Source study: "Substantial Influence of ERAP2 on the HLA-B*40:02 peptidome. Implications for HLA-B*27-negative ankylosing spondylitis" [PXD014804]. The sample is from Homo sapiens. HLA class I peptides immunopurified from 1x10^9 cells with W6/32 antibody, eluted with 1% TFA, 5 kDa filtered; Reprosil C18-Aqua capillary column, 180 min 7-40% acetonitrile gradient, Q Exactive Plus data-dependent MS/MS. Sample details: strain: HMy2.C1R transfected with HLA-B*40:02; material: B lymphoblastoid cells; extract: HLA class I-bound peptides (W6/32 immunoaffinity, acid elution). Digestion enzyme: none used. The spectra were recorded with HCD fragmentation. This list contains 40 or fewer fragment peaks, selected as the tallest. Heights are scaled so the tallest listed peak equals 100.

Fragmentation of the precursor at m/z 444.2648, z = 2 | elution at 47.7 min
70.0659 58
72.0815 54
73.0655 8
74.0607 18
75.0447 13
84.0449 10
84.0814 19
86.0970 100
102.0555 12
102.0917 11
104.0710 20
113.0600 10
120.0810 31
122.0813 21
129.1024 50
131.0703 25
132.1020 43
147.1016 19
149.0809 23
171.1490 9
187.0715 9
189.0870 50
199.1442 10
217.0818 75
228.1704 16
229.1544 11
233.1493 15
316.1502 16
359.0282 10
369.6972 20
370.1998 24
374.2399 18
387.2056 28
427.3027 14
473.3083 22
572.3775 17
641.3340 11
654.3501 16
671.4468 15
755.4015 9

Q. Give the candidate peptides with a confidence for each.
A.
#1 SEVVVKNL | firm

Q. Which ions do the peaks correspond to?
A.
immonium V	72.0815
immonium E-H2O	84.0449
immonium K-NH3	84.0814
immonium L/I	86.0970
immonium E	102.0555
y1	132.1020
int(VV-CO)	171.1490
a2	189.0870
int(VV)	199.1442
b2	217.0818
int(VK)	228.1704
b3	316.1502
b7-NH3++	370.1998
y3	374.2399
y4	473.3083
y5	572.3775
y6	671.4468

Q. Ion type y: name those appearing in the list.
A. y1, y3, y4, y5 and y6.

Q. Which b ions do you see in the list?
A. b2 and b3.